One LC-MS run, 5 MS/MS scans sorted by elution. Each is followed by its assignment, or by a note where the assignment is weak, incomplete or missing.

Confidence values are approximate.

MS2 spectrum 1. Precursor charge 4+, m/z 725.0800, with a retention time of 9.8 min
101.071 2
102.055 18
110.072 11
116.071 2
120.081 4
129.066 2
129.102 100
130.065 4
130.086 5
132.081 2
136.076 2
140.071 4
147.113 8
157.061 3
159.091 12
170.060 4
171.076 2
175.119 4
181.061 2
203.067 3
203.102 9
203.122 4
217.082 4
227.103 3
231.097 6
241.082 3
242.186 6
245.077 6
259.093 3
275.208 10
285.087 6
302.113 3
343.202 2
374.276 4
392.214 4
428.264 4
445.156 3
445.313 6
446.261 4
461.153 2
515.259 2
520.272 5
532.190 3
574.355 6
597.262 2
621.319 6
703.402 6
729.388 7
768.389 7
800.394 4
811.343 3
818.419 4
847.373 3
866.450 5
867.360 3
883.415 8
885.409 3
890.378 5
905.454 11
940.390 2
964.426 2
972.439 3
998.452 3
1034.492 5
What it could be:
1. IKWDEQTSNTKGDDDEESDEEAVKK selected as M+1 (prob. 90%)
Matched peaks:
101.071 2 immonium Q
102.055 18 immonium E
110.072 11 unassigned
116.071 2 unassigned
120.081 4 unassigned
129.066 2 unassigned
129.102 100 y1-H2O
130.065 4 unassigned
130.086 5 y1-NH3
132.081 2 unassigned
136.076 2 unassigned
140.071 4 unassigned
147.113 8 y1
157.061 3 unassigned
159.091 12 immonium W
170.060 4 unassigned
171.076 2 unassigned
175.119 4 unassigned
181.061 2 unassigned
203.067 3 unassigned
203.102 9 unassigned
203.122 4 unassigned
217.082 4 unassigned
227.103 3 unassigned
231.097 6 unassigned
241.082 3 unassigned
242.186 6 b2
245.077 6 unassigned
259.093 3 unassigned
275.208 10 y2
285.087 6 unassigned
302.113 3 unassigned
343.202 2 y6-H2O 2+
374.276 4 y3
392.214 4 unassigned
428.264 4 b3
445.156 3 int. DEEA
445.313 6 y4
446.261 4 unassigned
461.153 2 int. DEES
515.259 2 unassigned
520.272 5 unassigned
532.190 3 unassigned
574.355 6 y5
597.262 2 unassigned
621.319 6 unassigned
703.402 6 y6
729.388 7 unassigned
768.389 7 unassigned
800.394 4 b6
811.343 3 unassigned
818.419 4 y7
847.373 3 y15 2+
866.450 5 unassigned
867.360 3 unassigned
883.415 8 unassigned
885.409 3 unassigned
890.378 5 unassigned
905.454 11 y8
940.390 2 unassigned
964.426 2 unassigned
972.439 3 unassigned
998.452 3 unassigned
1034.492 5 y9

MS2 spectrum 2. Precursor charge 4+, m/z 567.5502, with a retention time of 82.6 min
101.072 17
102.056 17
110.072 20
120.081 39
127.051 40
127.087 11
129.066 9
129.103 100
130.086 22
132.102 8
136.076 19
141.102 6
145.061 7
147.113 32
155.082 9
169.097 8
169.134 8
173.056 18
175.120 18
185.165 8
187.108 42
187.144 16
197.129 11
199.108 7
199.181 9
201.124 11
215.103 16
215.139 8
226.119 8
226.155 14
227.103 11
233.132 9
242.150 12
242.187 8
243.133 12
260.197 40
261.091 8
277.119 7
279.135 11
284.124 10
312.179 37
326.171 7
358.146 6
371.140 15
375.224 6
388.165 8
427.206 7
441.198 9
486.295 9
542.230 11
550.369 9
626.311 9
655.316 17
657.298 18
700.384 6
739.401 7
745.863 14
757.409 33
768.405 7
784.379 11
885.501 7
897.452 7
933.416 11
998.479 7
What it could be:
1. GDVDVTGPKVEGDLKGPEVDLK (prob. 90%)
Matched peaks:
101.072 17 unassigned
102.056 17 immonium E
110.072 20 unassigned
120.081 39 unassigned
127.051 40 unassigned
127.087 11 unassigned
129.066 9 unassigned
129.103 100 y1-H2O
130.086 22 y1-NH3
132.102 8 unassigned
136.076 19 unassigned
141.102 6 unassigned
145.061 7 a2
147.113 32 y1
155.082 9 unassigned
169.097 8 unassigned
169.134 8 unassigned
173.056 18 b2
175.120 18 unassigned
185.165 8 unassigned
187.108 42 unassigned
187.144 16 unassigned
197.129 11 unassigned
199.108 7 unassigned
199.181 9 unassigned
201.124 11 unassigned
215.103 16 unassigned
215.139 8 unassigned
226.119 8 unassigned
226.155 14 unassigned
227.103 11 unassigned
233.132 9 unassigned
242.150 12 unassigned
242.187 8 y2-H2O
243.133 12 unassigned
260.197 40 y2
261.091 8 unassigned
277.119 7 unassigned
279.135 11 unassigned
284.124 10 unassigned
312.179 37 unassigned
326.171 7 unassigned
358.146 6 unassigned
371.140 15 unassigned
375.224 6 y3
388.165 8 unassigned
427.206 7 unassigned
441.198 9 unassigned
486.295 9 unassigned
542.230 11 unassigned
550.369 9 unassigned
626.311 9 unassigned
655.316 17 unassigned
657.298 18 unassigned
700.384 6 y6
739.401 7 y7-H2O
745.863 14 unassigned
757.409 33 y7
768.405 7 unassigned
784.379 11 unassigned
885.501 7 y8
897.452 7 b18 2+
933.416 11 unassigned
998.479 7 unassigned

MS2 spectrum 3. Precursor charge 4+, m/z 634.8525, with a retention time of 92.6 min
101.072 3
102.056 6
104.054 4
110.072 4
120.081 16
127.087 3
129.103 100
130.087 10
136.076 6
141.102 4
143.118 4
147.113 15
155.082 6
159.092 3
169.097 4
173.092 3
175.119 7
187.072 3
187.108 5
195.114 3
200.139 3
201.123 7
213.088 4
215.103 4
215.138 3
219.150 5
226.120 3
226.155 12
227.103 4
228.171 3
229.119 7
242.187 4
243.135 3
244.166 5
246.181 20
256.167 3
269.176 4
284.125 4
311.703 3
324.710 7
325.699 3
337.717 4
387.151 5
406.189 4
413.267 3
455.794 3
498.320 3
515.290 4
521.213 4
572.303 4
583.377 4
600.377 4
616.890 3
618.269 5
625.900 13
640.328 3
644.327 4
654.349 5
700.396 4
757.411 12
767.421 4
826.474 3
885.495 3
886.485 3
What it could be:
1. IKGDVDVSAPKLEGELKGPELDVK (prob. 90%)
Matched peaks:
101.072 3 unassigned
102.056 6 immonium E
104.054 4 unassigned
110.072 4 unassigned
120.081 16 unassigned
127.087 3 unassigned
129.103 100 y1-H2O
130.087 10 y1-NH3
136.076 6 unassigned
141.102 4 b3-H2O 2+
143.118 4 unassigned
147.113 15 y1
155.082 6 unassigned
159.092 3 unassigned
169.097 4 unassigned
173.092 3 unassigned
175.119 7 unassigned
187.072 3 unassigned
187.108 5 unassigned
195.114 3 unassigned
200.139 3 unassigned
201.123 7 unassigned
213.088 4 unassigned
215.103 4 unassigned
215.138 3 unassigned
219.150 5 unassigned
226.120 3 unassigned
226.155 12 unassigned
227.103 4 unassigned
228.171 3 y2-H2O
229.119 7 unassigned
242.187 4 b2
243.135 3 unassigned
244.166 5 unassigned
246.181 20 y2
256.167 3 unassigned
269.176 4 unassigned
284.125 4 unassigned
311.703 3 unassigned
324.710 7 unassigned
325.699 3 unassigned
337.717 4 unassigned
387.151 5 unassigned
406.189 4 unassigned
413.267 3 unassigned
455.794 3 unassigned
498.320 3 unassigned
515.290 4 unassigned
521.213 4 unassigned
572.303 4 unassigned
583.377 4 unassigned
600.377 4 unassigned
616.890 3 unassigned
618.269 5 unassigned
625.900 13 unassigned
640.328 3 unassigned
644.327 4 unassigned
654.349 5 unassigned
700.396 4 y6
757.411 12 y7
767.421 4 unassigned
826.474 3 y15 2+
885.495 3 y8
886.485 3 unassigned

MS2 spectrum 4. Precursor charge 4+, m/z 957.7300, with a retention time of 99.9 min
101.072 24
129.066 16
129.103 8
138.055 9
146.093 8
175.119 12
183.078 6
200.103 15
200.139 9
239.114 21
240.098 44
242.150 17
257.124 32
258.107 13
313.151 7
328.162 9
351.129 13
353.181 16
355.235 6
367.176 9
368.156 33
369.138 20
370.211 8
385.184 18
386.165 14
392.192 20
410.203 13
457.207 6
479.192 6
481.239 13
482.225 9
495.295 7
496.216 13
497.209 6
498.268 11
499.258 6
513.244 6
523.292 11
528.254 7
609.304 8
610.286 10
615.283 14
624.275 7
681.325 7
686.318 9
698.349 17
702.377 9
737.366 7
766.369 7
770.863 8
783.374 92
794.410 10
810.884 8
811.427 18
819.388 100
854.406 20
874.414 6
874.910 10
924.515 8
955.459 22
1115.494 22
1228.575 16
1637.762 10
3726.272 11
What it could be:
1. AQQEQLLLQKQ(+0.98)LQQQQQQPPSQLC(+57.02)TAPASSHER (prob. 15%)
2. AQQEQLLLQKQLQ(+0.98)QQQQQPPSQLC(+57.02)TAPASSHER (prob. 10%)
3. AQQEQLLLQKQLQQ(+0.98)QQQQPPSQLC(+57.02)TAPASSHER (prob. 10%)
4. AQQEQLLLQKQLQQQ(+0.98)QQQPPSQLC(+57.02)TAPASSHER (prob. 10%)
These differ only in where the modification sits.
Matched peaks, taking the likeliest candidate:
101.072 24 immonium Q
129.066 16 unassigned
129.103 8 unassigned
138.055 9 unassigned
146.093 8 unassigned
175.119 12 y1
183.078 6 b2-NH3
200.103 15 b2
200.139 9 unassigned
239.114 21 unassigned
240.098 44 int. QE-H2O
242.150 17 int. QL
257.124 32 int. QQ
258.107 13 int. QE
313.151 7 int. PSQ
328.162 9 b3
351.129 13 unassigned
353.181 16 unassigned
355.235 6 int. QLL
367.176 9 unassigned
368.156 33 int. QQE-H2O
369.138 20 unassigned
370.211 8 int. LQQ
385.184 18 int. QQQ
386.165 14 int. QQE
392.192 20 y7 2+
410.203 13 y11 3+
457.207 6 b4
479.192 6 unassigned
481.239 13 unassigned
482.225 9 unassigned
495.295 7 unassigned
496.216 13 unassigned
497.209 6 unassigned
498.268 11 int. LQQQ
499.258 6 unassigned
513.244 6 int. QQQQ
523.292 11 int. PPSQL
528.254 7 y4
609.304 8 unassigned
610.286 10 unassigned
615.283 14 y5
624.275 7 unassigned
681.325 7 b6-NH3
686.318 9 y6
698.349 17 b6
702.377 9 unassigned
737.366 7 unassigned
766.369 7 unassigned
770.863 8 y14 2+
783.374 92 y7
794.410 10 b7-NH3
810.884 8 y15-NH3 2+
811.427 18 b7
819.388 100 y15 2+
854.406 20 y8
874.414 6 y16-H2O 2+
874.910 10 y16-NH3 2+
924.515 8 b8
955.459 22 y9
1115.494 22 y10
1228.575 16 y11
1637.762 10 y15
3726.272 11 unassigned

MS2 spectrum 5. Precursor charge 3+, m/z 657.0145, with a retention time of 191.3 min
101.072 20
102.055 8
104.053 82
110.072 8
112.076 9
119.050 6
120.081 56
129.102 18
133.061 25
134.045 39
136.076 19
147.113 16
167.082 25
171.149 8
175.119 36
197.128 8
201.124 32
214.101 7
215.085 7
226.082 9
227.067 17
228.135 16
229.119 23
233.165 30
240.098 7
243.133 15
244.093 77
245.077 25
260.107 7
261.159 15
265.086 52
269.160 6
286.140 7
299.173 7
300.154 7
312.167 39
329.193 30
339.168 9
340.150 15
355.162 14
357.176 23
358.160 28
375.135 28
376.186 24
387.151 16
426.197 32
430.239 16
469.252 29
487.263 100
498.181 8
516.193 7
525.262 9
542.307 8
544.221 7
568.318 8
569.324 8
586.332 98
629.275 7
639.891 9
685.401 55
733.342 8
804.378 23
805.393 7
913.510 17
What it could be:
1. DQLSVLEN(+0.98)GVDIVVGTPGR (prob. 95%)
Matched peaks:
101.072 20 immonium Q
102.055 8 immonium E
104.053 82 unassigned
110.072 8 unassigned
112.076 9 unassigned
119.050 6 unassigned
120.081 56 unassigned
129.102 18 unassigned
133.061 25 unassigned
134.045 39 unassigned
136.076 19 unassigned
147.113 16 unassigned
167.082 25 unassigned
171.149 8 unassigned
175.119 36 y1
197.128 8 unassigned
201.124 32 int. LS
214.101 7 unassigned
215.085 7 unassigned
226.082 9 b2-H2O
227.067 17 b2-NH3
228.135 16 unassigned
229.119 23 int. DI
233.165 30 unassigned
240.098 7 unassigned
243.133 15 int. LE
244.093 77 b2
245.077 25 int. EN(+0.98)
260.107 7 unassigned
261.159 15 unassigned
265.086 52 unassigned
269.160 6 unassigned
286.140 7 unassigned
299.173 7 unassigned
300.154 7 unassigned
312.167 39 y3-NH3
329.193 30 y3
339.168 9 b3-H2O
340.150 15 b3-NH3
355.162 14 unassigned
357.176 23 b3
358.160 28 int. LEN(+0.98)
375.135 28 unassigned
376.186 24 unassigned
387.151 16 int. N(+0.98)GVD
426.197 32 b4-H2O
430.239 16 y4
469.252 29 y5-H2O
487.263 100 y5
498.181 8 unassigned
516.193 7 unassigned
525.262 9 b5-H2O
542.307 8 unassigned
544.221 7 unassigned
568.318 8 y6-H2O
569.324 8 unassigned
586.332 98 y6
629.275 7 unassigned
639.891 9 unassigned
685.401 55 y7
733.342 8 unassigned
804.378 23 unassigned
805.393 7 unassigned
913.510 17 y9

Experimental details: Origin (species): Homo sapiens. Conditions of this sample: strain: HUVEC (primary human umbilical vein endothelial cells); material: endothelial cells; treatment: interleukin 1-beta; extract: nuclear protein fraction; method: label-free DDA, Q Exactive. The protease here was trypsin. Note that fragmentation was by HCD.